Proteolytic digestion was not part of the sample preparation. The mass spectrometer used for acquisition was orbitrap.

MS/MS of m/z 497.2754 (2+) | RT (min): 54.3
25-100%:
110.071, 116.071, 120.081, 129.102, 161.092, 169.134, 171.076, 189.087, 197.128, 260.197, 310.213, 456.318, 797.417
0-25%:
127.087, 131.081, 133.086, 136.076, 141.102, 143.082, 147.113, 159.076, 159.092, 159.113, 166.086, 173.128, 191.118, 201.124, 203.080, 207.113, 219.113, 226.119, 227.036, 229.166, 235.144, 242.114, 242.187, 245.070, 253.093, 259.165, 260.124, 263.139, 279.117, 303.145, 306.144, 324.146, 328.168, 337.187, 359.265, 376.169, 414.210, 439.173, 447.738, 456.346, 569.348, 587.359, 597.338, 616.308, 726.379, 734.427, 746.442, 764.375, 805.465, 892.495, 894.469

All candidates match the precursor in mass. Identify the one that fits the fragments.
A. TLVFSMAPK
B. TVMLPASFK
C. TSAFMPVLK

(C)

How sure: 99%
Marked peaks: 456.318 (y4+) | 120.081 (imm. F) | 161.092 (a2+) | 171.076 (b2-H2O+) | 260.197 (y2+) | 197.128 (internal PV) | 129.102 (y1-H2O+) | 310.213 (internal PVL) | 169.134 (internal PV-CO) | 189.087 (b2+) | 805.465 (y7+) | 587.359 (y5+) | 734.427 (y6+) | 147.113 (y1+) | 242.114 (b3-H2O+) | 219.113 (internal AF) | 328.168 (internal MPV) | 306.144 (internal SAF) | 191.118 (internal AF-CO) | 131.081 (internal SA-CO) | 892.495 (y8+) | 242.187 (y2-H2O+) | 159.076 (internal SA) | 279.117 (internal FM) | 359.265 (y3+) | 376.169 (internal FMP) | 260.124 (b3+)